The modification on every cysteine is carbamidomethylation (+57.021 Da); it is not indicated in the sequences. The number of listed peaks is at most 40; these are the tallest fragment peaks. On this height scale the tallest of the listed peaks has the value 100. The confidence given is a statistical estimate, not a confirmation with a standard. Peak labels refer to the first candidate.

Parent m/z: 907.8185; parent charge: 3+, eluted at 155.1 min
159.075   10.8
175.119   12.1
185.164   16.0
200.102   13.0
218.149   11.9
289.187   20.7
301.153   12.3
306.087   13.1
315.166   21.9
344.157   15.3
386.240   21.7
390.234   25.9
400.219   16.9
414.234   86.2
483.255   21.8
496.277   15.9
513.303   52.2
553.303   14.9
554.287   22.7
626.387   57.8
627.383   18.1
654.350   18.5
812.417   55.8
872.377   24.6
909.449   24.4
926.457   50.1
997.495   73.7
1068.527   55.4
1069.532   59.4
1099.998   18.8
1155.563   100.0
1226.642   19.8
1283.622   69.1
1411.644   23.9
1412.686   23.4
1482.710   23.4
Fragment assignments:
- int(TG), 159.075
- int(AGA), 200.102
- y2, 218.149
- y3, 289.187
- int(SNV), 301.153
- b3, 315.166
- int(SAAN), 344.157
- a4, 386.240
- y4, 390.234
- int(SNVV), 400.219
- b4, 414.234
- b5-NH3, 496.277
- b5, 513.303
- y5, 553.303
- b6, 626.387
- y6, 654.350
- y8, 812.417
- y9, 926.457
- y10, 997.495
- y11, 1068.527
- y11+i, 1069.532
- y12, 1155.563
- y14, 1283.622
- y17, 1482.710
Candidate sequences:
* LSNVVILATGGTIAGAGASAANSATYTAAK (prob. 99%)
Modified residues: none; Calculated monoisotopic mass: 2720.4345 Da; Backbone bonds with an ion: 16 of 29; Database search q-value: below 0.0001; Neutral mass: 2720.434 Da; Order not shown by the fragments: L1-N3, L7-I13, A14-A16, G17-A18, S23-A24, A29-K30

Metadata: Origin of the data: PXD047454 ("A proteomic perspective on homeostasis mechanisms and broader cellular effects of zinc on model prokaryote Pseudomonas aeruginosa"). Taxon: Pseudomonas aeruginosa PAO1. The sample: material: cells; medium: M9 minimal medium; time: 16 h (mid-log phase). Peptides were generated by digestion with trypsin. Run on Q Exactive.